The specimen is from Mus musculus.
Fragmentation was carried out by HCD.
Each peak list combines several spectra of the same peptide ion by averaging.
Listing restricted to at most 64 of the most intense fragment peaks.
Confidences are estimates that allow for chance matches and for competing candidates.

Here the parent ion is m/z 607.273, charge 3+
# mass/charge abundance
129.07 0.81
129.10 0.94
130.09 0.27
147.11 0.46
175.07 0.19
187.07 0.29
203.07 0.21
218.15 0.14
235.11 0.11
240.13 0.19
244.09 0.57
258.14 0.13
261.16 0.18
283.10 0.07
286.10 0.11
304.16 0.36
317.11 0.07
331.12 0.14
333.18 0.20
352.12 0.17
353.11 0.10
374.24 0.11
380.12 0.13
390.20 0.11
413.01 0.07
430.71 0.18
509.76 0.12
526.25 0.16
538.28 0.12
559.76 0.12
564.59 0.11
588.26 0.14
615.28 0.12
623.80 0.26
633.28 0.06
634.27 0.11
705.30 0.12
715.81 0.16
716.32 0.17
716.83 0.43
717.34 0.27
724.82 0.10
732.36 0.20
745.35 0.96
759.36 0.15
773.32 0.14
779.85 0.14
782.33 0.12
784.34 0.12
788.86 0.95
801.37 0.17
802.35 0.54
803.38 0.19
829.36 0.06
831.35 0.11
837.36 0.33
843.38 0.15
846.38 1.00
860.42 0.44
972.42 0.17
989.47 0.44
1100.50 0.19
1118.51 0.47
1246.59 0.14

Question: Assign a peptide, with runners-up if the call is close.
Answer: GADSGGEKEEGANREGEK
Confidence: firm, 99%

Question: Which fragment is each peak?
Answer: [(129.07, "b2"), (129.10, "y1-H2O"), (130.09, "y1-NH3"), (147.11, "y1"), (175.07, "int. DS-CO"), (187.07, "int. AD"), (203.07, "int. DS"), (244.09, "b3"), (258.14, "y2-H2O"), (317.11, "int. DSGG"), (331.12, "b4"), (333.18, "y3"), (430.71, "y8++"), (526.25, "y15+++"), (559.76, "y10++"), (564.59, "y16+++"), (588.26, "y17+++"), (615.28, "y11-NH3++"), (623.80, "y11++"), (716.83, "y13++"), (717.34, "y13++ isotope"), (732.36, "y6"), (745.35, "y14++"), (779.85, "y15-H2O++"), (788.86, "y15++"), (831.35, "b9"), (846.38, "y16++"), (860.42, "y8"), (989.47, "y9"), (1100.50, "y10-H2O"), (1118.51, "y10"), (1246.59, "y11")]